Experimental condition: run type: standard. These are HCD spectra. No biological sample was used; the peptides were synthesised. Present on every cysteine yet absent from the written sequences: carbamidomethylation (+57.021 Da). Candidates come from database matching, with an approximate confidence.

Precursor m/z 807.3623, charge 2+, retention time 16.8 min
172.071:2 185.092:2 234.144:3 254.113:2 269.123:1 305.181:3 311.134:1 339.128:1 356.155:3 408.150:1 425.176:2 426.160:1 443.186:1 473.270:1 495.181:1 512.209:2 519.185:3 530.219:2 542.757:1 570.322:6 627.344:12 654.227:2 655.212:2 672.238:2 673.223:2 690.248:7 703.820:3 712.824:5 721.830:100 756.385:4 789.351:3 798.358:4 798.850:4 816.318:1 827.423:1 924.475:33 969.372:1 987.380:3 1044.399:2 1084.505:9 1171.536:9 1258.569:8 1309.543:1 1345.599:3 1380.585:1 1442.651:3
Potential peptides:
1. GNPSSSCPAEGPPAASK (confidence 99%)
Theoretical neutral mass: 1612.7151 Da | Precursor mass error: -3.2 ppm | Neutral mass: 1612.710 Da
Fragment annotation: 172.071 b2; 185.092 int. PS; 234.144 y2; 269.123 b3; 305.181 y3; 339.128 b4-NH3; 356.155 b4; 425.176 b5-H2O; 426.160 b5-NH3; 443.186 b5; 473.270 y5; 512.209 b6-H2O; 519.185 int. PSSSC; 530.219 b6; 542.757 y11 2+; 570.322 y6; 627.344 y7; 672.238 b7-H2O; 673.223 b7-NH3; 690.248 b7; 712.824 y15-H2O 2+; 721.830 y15 2+; 756.385 y8; 798.358 p-H2O 2+; 798.850 p-NH3 2+; 827.423 y9; 924.475 y10; 969.372 b10-H2O; 987.380 b10; 1044.399 b11; 1084.505 y11; 1171.536 y12; 1258.569 y13; 1309.543 b14; 1345.599 y14; 1380.585 b15; 1442.651 y15